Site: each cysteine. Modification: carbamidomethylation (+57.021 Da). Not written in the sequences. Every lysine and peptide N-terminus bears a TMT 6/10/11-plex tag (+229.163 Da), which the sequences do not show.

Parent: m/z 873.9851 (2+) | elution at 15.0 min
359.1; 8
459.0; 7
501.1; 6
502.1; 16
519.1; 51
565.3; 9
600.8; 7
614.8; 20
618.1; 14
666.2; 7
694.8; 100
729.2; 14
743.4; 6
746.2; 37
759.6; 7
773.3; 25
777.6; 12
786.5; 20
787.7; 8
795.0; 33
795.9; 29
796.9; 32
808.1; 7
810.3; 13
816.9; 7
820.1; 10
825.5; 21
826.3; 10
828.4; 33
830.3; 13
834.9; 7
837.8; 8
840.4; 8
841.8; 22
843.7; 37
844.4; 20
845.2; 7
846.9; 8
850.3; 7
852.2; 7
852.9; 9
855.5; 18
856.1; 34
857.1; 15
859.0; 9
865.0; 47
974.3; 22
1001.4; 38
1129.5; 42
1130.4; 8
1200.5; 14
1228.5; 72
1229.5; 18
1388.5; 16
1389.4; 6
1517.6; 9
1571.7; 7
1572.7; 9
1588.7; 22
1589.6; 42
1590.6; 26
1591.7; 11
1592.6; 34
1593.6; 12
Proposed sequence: EGKVEQVPCSR - 99%
Mods: only the fixed ones
Chemical formula: C68[13C]8H129N19[15N]2O23S
Theoretical neutral mass: 1745.9500 Da
Cleavages seen: 8 of 10
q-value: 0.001
Protein: Rab proteins geranylgeranyltransferase component A 2 (CHML, P26374)
Position in protein: 270-280
Neutral mass: 1745.956 Da
Fragment ions: 519.1 -> y4 | 618.1 -> y5 | 746.2 -> y6 | 974.3 -> y8 | 666.2 -> y9++ | 1388.5 -> y10 | 694.8 -> y10++ | 359.1 -> b1 | 773.3 -> b3 | 1001.4 -> b5 | 1129.5 -> b6 | 565.3 -> b6++ | 1228.5 -> b7 | 614.8 -> b7++ | 743.4 -> b9++ | 1572.7 -> b10 | 502.1 -> y4-NH3 | 729.2 -> y6-NH3 | 855.5 -> b4-NH3 | 844.4 -> a4 | 1200.5 -> a7 | 865.0 -> precursor-H2O++ | 1130.4 -> b6 13C | 1229.5 -> b7 13C | 1389.4 -> y10 13C

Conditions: Sample source (organism): Homo sapiens. Urea lysis, in-solution tryptic digestion, SepPAK cleanup, TMT10plex labelling, trimodal mixed-mode fractionation into 32 fractions; DDA multi-notch MS3 on Orbitrap Fusion Lumos, 1 h gradient per fraction. The sample: material: cultured cells (cell lysate); medium: RPMI with 10% FBS. Proteins were cut into peptides with trypsin. Instrument: Orbitrap Fusion Lumos (fragmentation by CID). Expect fragment mass errors of up to 0.5 m/z.